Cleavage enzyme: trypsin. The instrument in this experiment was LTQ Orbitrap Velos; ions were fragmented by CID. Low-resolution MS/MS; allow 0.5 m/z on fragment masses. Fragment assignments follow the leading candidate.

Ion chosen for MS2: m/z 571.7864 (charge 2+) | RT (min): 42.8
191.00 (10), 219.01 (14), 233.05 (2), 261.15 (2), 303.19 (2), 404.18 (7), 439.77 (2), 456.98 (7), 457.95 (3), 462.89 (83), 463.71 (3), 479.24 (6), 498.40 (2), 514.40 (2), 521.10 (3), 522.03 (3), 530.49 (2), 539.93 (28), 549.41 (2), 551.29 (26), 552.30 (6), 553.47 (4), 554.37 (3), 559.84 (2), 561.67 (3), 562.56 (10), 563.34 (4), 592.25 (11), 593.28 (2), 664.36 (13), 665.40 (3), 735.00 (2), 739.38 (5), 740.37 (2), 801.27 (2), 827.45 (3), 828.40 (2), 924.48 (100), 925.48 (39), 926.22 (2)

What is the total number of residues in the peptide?
It has 9 residues.

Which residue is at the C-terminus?
R = arginine.

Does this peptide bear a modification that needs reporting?
Yes. The peptide carries the following: oxidation on M1.

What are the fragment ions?
a2 = 191.00, b2 = 219.01, y2 = 303.19, y3 = 404.18, y7++ = 462.89, b4 = 479.24, y4 = 551.29, y4 isotope = 552.30, precursor-H2O++ = 562.56, b5 = 592.25, b5 isotope = 593.28, y5 = 664.36, y5 isotope = 665.40, b6 = 739.38, b6 isotope = 740.37, y6 = 827.45, y6 isotope = 828.40, y7 = 924.48, y7 isotope = 925.48

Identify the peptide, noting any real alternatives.
M[Oxidation]APYIFTQR
Estimated confidence: very high, 99%

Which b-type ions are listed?
b2, b4, b5 and b6.